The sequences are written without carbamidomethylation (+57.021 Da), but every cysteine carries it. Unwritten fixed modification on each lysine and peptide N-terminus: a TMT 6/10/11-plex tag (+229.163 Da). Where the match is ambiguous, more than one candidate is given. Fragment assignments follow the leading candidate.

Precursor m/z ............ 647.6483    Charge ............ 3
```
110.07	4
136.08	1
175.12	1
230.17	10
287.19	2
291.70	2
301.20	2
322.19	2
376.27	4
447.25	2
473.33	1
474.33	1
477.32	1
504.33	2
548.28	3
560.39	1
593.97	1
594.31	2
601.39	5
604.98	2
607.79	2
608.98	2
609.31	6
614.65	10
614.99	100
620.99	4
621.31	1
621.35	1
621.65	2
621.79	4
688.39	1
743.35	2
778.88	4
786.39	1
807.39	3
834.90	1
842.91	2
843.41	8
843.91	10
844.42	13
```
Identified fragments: none made
ID: unidentified
Observed mass: 1939.923 Da

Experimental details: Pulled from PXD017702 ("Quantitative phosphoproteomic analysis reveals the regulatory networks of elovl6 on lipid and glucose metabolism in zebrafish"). The specimen is from Danio rerio. Experimental condition: material: liver; extract: IMAC phosphopeptide enrichment; tmt mix: wild type and elovl6 knockout livers. Enzymatic digestion was performed using trypsin. Data were collected with HCD fragmentation on Q Exactive Plus.